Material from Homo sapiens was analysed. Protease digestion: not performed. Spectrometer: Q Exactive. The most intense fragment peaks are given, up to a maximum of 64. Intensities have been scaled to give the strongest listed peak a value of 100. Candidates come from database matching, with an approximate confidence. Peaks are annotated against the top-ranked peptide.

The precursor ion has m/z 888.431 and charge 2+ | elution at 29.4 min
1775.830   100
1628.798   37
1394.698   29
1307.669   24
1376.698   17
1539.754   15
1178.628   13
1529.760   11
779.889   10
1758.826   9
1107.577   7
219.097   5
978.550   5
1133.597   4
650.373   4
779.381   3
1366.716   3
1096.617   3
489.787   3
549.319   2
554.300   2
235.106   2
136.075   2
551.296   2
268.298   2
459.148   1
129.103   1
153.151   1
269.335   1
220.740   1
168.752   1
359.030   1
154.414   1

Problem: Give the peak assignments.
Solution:
- y2, 219.097
- b4, 551.296
- b5, 650.373
- b8, 978.550
- b9, 1107.577
- b9^2, 554.300
- b10, 1178.628
- b11, 1307.669
- b12, 1394.698
- b13^2, 779.381
- b14, 1628.798
- b12-H2O, 1376.698
- b13-H2O, 1539.754
- internal YA, 235.106
- Imm-Y, 136.075

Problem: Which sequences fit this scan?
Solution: KERHVSIQEAESYAE
Confidence: 99%

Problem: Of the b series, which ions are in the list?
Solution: b4, b5, b8, b9, b10, b11, b12, b13 and b14.

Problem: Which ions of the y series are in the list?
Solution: y2.

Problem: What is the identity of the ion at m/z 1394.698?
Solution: Peak m/z 1394.698 -> b12: the first 12 residues (KERHVSIQEAES), charge 1+.